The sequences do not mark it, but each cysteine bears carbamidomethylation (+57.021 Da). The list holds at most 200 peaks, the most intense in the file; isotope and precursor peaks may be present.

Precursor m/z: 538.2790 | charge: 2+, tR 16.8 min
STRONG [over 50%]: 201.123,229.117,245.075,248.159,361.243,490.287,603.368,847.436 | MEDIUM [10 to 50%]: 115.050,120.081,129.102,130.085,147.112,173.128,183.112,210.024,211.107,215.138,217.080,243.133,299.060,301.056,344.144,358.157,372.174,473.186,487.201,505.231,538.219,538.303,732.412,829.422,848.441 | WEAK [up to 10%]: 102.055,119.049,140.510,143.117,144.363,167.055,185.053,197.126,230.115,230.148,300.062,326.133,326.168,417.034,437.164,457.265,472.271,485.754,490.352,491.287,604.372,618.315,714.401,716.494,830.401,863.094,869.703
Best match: (+27.99)-SIDELELTK, 85%
Calculated mass: 1074.5445 Da
Mass error: -1.0 ppm
Share of listed intensity explained: 75%
Bonds covered: 7 of 8
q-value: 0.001
Protein: Major vault protein alpha (mvpA, P34118)
Protein positions: 749-757
Taxon: Dictyostelium discoideum
Measured neutral mass: 1074.543 Da
Assigned peaks: y(1) at 147.112 | y(2) at 248.159 | y(3) at 361.243 | y(4) at 490.287 | y(5) at 603.368 | y(6) at 732.412 | y(7) at 847.436 | b(2) at 229.117 | b(3) at 344.144 | b(4) at 473.186 | y(1)-H2O at 129.102 | y(1)-NH3 at 130.085 | y(2)-H2O at 230.148 | y(4)-H2O at 472.271 | y(6)-H2O at 714.401 | y(7)-H2O at 829.422 | b(2)-H2O at 211.107 | b(3)-H2O at 326.133 | a(2) at 201.123 | internal-LT-H2O at 197.126 | internal-LT at 215.138 | internal-DE-CO at 217.080 | internal-EL at 243.133 | internal-DE at 245.075 | internal-IDE at 358.157 | internal-ELE at 372.174 | internal-LELT at 457.265 | internal-DELE at 487.201 | immonium E at 102.055 | y(4) isotope at 491.287 | y(5) isotope at 604.372 | y(7) isotope at 848.441

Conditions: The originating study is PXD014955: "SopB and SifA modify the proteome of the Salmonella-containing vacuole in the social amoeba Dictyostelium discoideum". The study's record names Dictyostelium discoideum and Salmonella enterica subsp. enterica serovar Typhimurium str. 14028S. Conditions of this sample: fraction: gel slice 4. The peptides come from proteins digested with trypsin. Measured on Q Exactive (HCD).